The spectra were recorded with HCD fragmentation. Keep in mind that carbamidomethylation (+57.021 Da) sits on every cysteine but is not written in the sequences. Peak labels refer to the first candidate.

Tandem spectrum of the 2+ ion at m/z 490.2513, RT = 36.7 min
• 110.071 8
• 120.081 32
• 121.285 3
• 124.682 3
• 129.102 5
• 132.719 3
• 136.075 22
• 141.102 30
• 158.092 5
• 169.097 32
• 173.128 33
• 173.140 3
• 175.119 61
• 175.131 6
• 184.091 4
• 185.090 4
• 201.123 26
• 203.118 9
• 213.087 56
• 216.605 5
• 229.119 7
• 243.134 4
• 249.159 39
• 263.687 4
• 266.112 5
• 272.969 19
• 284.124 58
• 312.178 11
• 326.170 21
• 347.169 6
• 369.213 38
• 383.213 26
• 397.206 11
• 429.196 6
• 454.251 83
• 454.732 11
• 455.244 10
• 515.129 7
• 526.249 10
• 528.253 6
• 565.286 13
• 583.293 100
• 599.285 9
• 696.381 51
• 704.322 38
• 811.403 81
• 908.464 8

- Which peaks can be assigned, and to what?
  y1 = 175.119; y2 = 312.178; y3 = 383.213; y4 = 454.251; y5 = 583.293; y6 = 696.381; y7 = 811.403; y8 = 908.464; y8^2 = 454.732; b2 = 169.097; b3 = 284.124; b4 = 397.206; b5 = 526.249; y1-NH3 = 158.092; y5-H2O = 565.286; b3-H2O = 266.112; a2 = 141.102; a4 = 369.213; internal-PD-CO = 185.090; internal-DI-CO = 201.123; internal-PD = 213.087; internal-DI = 229.119; internal-IE = 243.134; internal-PDI = 326.170; internal-DIEA = 429.196; Imm-H = 110.071

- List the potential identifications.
  APDIEAAHR
Confidence in the match: 99%